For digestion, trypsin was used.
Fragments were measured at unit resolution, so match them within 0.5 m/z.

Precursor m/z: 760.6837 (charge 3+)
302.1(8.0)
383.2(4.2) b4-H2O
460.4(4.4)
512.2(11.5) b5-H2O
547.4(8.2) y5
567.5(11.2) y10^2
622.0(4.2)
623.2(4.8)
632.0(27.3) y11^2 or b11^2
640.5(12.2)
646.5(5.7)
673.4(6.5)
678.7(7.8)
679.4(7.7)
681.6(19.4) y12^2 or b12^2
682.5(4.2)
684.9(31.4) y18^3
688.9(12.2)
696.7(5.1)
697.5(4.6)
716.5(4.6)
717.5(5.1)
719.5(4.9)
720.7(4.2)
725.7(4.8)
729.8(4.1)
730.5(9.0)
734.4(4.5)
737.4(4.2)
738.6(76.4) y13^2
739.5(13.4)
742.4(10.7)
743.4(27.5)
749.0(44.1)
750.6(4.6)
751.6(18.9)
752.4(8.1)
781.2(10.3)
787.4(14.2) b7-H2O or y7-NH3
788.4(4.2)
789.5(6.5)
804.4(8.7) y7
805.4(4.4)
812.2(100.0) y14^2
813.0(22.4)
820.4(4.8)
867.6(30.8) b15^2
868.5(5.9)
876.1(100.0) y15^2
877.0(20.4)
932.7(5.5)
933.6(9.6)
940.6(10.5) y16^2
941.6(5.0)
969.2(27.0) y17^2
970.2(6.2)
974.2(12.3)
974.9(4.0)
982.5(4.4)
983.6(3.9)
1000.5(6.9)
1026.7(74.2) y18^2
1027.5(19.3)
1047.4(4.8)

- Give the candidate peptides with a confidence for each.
  EVDGEQFNVEDVDEKPGAFR
Confidence in the match: 99%